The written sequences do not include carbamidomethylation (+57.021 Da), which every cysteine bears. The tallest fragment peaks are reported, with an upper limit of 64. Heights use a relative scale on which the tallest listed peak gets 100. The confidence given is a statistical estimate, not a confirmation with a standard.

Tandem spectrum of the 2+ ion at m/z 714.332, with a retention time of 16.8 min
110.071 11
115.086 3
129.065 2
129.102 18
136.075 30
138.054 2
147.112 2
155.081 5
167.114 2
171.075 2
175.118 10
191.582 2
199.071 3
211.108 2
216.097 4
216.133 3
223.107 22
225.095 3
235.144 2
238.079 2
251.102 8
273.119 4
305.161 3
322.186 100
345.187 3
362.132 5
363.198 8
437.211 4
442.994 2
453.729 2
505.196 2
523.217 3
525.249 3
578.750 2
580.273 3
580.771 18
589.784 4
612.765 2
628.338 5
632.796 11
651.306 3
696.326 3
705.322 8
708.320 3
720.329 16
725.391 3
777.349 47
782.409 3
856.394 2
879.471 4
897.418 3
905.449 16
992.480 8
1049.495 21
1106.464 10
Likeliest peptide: YSQGSKGPGEDFR (99%)
Calculated mass: 1426.6477 Da
Organism: Homo sapiens
Residues the ladder does not order: P8-E10
Peaks accounted for:
175.118 → y1+
322.186 → y2+
437.211 → y3+
720.329 → y6+
777.349 → y7+
905.449 → y8+
992.480 → y9+
1049.495 → y10+
525.249 → y10++
632.796 → y12++
251.102 → b2+
523.217 → b5+
651.306 → b6+
708.320 → b7+
1106.464 → b11+
305.161 → y2-NH3+
580.273 → y11-H2O++
580.771 → y11-NH3++
362.132 → b3-NH3+
505.196 → b5-H2O+
223.107 → a2+
705.322 → precursor-H2O++
155.081 → GP internal
216.097 → SQ internal
216.133 → SK internal
273.119 → SQG internal
136.075 → imm. Y

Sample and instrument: The sample comes from Homo sapiens. Fragmentation type: HCD.